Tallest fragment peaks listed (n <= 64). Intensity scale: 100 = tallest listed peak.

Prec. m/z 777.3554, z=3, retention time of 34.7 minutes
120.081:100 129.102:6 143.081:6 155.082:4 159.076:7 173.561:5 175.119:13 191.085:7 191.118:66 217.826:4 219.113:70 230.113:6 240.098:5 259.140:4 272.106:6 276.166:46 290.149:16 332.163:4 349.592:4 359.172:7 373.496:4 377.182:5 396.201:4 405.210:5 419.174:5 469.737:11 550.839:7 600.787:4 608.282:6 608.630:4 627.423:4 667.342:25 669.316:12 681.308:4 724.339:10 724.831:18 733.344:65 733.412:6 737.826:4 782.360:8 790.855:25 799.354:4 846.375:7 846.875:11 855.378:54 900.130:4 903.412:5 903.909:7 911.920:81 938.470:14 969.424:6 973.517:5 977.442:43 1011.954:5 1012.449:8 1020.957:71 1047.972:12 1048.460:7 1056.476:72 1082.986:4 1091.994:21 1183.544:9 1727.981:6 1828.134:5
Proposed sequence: FAASMLEDQHFDRDYVETR
Estimated probability: 0.99
PTMs: none; Elemental formula: C101H148N28O34S; Theoretical neutral mass: 2329.0433 Da; Backbone bonds with an ion: 16 of 18; Observed mass: 2329.044 Da
Fragment matches:
120.081 100 F immonium
129.102 6 unassigned
143.081 6 internal AA
155.082 4 unassigned
159.076 7 internal AS
173.561 5 unassigned
175.119 13 y1
191.085 7 unassigned
191.118 66 a2
217.826 4 unassigned
219.113 70 b2
230.113 6 internal AAS
240.098 5 unassigned
259.140 4 y2-NH3
272.106 6 unassigned
276.166 46 y2
290.149 16 b3
332.163 4 internal SML
349.592 4 unassigned
359.172 7 b4-H2O
373.496 4 unassigned
377.182 5 b4
396.201 4 unassigned
405.210 5 y3
419.174 5 unassigned
469.737 11 y7^2
550.839 7 unassigned
600.787 4 y9^2
608.282 6 unassigned
608.630 4 unassigned
627.423 4 unassigned
667.342 25 y5
669.316 12 y10^2
681.308 4 unassigned
724.339 10 y11-H2O^2
724.831 18 y11-NH3^2
733.344 65 y11^2
733.412 6 unassigned
737.826 4 unassigned
782.360 8 y6
790.855 25 y12^2
799.354 4 unassigned
846.375 7 y13-H2O^2
846.875 11 y13-H2O^2 M+1
855.378 54 y13^2
900.130 4 unassigned
903.412 5 y14-NH3^2
903.909 7 y14-NH3^2 M+1
911.920 81 y14^2
938.470 14 y7
969.424 6 unassigned
973.517 5 unassigned
977.442 43 y15^2
1011.954 5 y16-H2O^2
1012.449 8 y16-NH3^2
1020.957 71 y16^2
1047.972 12 unassigned
1048.460 7 unassigned
1056.476 72 y17^2
1082.986 4 y18-H2O^2
1091.994 21 y18^2
1183.544 9 y9-NH3
1727.981 6 unassigned
1828.134 5 unassigned

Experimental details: Protein digestion was performed with trypsin. Instrument: Orbitrap Fusion.